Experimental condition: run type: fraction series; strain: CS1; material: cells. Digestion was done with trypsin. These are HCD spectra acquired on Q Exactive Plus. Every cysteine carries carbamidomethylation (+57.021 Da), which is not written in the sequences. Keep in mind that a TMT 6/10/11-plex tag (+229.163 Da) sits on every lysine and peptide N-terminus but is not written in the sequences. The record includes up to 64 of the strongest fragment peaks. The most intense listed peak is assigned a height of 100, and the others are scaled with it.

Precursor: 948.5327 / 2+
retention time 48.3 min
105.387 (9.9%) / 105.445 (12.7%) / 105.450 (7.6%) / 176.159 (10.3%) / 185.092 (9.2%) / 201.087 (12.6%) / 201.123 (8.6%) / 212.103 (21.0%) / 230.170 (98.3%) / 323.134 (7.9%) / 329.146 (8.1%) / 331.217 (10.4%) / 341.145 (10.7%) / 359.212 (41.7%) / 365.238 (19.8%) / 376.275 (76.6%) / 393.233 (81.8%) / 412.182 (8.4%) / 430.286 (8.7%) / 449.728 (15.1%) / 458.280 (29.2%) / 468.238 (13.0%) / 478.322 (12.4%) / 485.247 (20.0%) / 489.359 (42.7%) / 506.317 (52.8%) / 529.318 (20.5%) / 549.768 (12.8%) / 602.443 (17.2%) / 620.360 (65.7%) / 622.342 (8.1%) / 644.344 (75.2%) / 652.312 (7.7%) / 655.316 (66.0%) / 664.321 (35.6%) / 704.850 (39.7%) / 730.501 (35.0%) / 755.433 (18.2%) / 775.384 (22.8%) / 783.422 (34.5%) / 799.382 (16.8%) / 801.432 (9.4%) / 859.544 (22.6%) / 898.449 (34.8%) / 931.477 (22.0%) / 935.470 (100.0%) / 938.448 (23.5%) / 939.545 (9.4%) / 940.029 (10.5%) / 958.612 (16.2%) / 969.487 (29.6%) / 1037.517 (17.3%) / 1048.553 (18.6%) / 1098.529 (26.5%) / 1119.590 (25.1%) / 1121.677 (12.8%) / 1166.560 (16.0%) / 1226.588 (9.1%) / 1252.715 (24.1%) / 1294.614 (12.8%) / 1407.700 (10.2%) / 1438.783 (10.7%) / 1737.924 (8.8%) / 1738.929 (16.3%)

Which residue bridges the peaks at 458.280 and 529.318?
The interval measures 71.038 and matches alanine (A), residue mass 71.037.

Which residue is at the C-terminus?
It is lysine (K).

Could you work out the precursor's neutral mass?
By the relation M = (m/z − 1.00728) × 2, M is 1895.051 Da.

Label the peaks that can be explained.
376.28 y1, 489.36 y2, 602.44 y3, 730.50 y5, 859.54 y6, 958.61 y7, 1121.68 y8, 1252.72 y9, 1438.78 y11, 359.21 b1, 458.28 b2, 529.32 b3, 644.34 b4, 775.38 b5, 938.45 b6, 1037.52 b7, 1166.56 b8, 1294.61 b10, 1407.70 b11, 331.22 a1, 430.29 a2, 230.17 tag ion

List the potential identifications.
{"EVADMYVEGAILK": "99%"}
Probably mixed in: YSGDFVAEQTVTTVALPSEDMK, 3+, precursor 949.49. Ions: 622.34 y3, 652.31 b4, 799.38 b5, 898.45 b6, 935.47 y6, 969.49 b7, 1048.55 y7, 1098.53 b8, 1119.59 y8, 1226.59 b9